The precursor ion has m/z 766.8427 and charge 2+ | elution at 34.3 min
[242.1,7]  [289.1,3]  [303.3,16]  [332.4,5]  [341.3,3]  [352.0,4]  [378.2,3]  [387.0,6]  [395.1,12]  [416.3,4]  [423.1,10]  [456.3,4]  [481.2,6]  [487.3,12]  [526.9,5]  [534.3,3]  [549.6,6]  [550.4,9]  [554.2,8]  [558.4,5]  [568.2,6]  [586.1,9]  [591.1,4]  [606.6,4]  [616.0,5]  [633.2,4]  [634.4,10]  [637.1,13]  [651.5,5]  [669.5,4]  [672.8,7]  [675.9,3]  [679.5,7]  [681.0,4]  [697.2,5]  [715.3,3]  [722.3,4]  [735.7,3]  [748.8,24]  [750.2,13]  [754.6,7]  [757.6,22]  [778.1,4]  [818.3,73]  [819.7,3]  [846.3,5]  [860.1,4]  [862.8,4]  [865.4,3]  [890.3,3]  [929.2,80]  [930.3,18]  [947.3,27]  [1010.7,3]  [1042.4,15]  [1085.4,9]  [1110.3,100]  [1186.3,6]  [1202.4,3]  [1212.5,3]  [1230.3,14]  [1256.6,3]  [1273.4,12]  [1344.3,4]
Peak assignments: 487.3 [y4] | 634.4 [y5] | 818.3 [y7] | 947.3 [y8] | 1110.3 [y9] | 1273.4 [y10] | 637.1 [y10++] | 672.8 [y11++] | 423.1 [b4] | 586.1 [b5] | 715.3 [b6] | 1230.3 [b11] | 242.1 [b3-H2O] | 568.2 [b5-H2O] | 697.2 [b6-H2O] | 1212.5 [b11-H2O] | 395.1 [a4] | 1202.4 [a11] | 757.6 [precursor-H2O++]
Peptide matches: {"STAYYT(fo)PSFAIHM(ox)": "85%"}
Molecular formula: C70H97N15O22S | Calculated monoisotopic mass: 1531.6653 Da | Mass error: +3.6 ppm | Explained intensity: 50% | Taxon: Lactiplantibacillus plantarum | Order taken from the database: S1-T2, P7-S8, A10-I11, H12-M13

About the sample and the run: The specimen is from Lactiplantibacillus plantarum WCFS1. The peptides result from digestion with trypsin. These are CID spectra acquired on LTQ Orbitrap. Fragments were measured at unit resolution, so match them within 0.5 m/z.